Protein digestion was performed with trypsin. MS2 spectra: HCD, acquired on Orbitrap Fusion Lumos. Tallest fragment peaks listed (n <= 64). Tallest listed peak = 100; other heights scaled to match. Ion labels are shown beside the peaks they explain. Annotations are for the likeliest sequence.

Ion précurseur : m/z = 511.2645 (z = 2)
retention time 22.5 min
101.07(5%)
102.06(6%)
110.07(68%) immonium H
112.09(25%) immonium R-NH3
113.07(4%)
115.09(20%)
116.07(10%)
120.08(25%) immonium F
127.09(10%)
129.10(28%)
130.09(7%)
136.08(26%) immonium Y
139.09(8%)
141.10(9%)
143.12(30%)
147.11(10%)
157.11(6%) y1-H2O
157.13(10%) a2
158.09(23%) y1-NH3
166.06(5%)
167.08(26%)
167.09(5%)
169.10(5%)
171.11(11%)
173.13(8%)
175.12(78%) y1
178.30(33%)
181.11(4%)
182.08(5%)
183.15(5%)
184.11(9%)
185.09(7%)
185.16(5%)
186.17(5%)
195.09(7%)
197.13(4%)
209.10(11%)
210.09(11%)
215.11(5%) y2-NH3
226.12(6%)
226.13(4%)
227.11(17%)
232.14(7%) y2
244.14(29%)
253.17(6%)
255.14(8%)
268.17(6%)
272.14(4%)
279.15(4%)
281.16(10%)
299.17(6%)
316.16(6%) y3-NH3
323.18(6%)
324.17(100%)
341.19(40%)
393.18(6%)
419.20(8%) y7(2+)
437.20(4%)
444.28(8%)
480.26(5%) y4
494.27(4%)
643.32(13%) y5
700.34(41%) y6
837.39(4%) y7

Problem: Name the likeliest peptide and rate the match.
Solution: IAHGYFTGR
P(correct): 0.99